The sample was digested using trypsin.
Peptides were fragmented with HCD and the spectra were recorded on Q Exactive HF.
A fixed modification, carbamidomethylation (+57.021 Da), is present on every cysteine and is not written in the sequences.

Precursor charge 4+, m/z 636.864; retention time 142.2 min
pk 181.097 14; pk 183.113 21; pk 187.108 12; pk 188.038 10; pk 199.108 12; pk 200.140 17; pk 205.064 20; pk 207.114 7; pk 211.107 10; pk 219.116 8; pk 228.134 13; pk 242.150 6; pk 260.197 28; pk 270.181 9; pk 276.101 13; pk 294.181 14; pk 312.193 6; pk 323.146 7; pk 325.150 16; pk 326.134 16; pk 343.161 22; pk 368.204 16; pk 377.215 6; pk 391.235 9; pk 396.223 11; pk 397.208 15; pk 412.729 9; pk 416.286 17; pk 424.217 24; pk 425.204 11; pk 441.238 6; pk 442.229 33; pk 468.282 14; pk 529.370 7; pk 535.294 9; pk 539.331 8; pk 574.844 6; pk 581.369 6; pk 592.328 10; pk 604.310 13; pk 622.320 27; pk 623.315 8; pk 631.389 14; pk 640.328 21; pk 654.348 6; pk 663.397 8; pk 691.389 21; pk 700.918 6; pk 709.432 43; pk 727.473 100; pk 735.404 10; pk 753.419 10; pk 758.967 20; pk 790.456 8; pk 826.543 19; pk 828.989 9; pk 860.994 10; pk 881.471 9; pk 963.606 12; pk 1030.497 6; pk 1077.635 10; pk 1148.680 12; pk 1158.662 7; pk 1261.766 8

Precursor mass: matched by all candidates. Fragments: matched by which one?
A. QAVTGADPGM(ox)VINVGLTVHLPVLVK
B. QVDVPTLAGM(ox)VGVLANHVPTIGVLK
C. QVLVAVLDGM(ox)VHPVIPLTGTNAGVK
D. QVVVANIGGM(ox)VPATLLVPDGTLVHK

Option: B; peptide: QVDVPTLAGM(ox)VGVLANHVPTIGVLK. Per candidate, the matched b and y ions number 0 for A, 21 for B, 2 for C and 1 for D.

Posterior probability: 0.99
Labelled peaks: y2 = 260.20; y4 = 416.29; y5 = 529.37; y7 = 727.47; y8 = 826.54; y9 = 963.61; y10 = 1077.64; y10^2 = 539.33; y11 = 1148.68; y11^2 = 574.84; y12 = 1261.77; y12^2 = 631.39; y14^2 = 709.43; y15^2 = 758.97; y17^2 = 860.99; b2 = 228.13; b3 = 343.16; b4 = 442.23; b6 = 640.33; b7 = 753.42; b9 = 881.47; y14-NH3^2 = 700.92; y17-CH4SO^2 = 828.99; b2-NH3 = 211.11; b3-H2O = 325.15; b3-NH3 = 326.13; b4-H2O = 424.22; b4-NH3 = 425.20; b6-H2O = 622.32; b6-NH3 = 623.32; b7-H2O = 735.40; a2 = 200.14; internal PT-H2O = 181.10; internal PT = 199.11; internal GM(ox) = 205.06; internal LAG = 242.15; internal GVL = 270.18; internal AGM(ox) = 276.10; internal PTL-H2O = 294.18; internal PTL = 312.19; internal ANH = 323.15; internal PTIGV = 468.28; internal PTIGVL = 581.37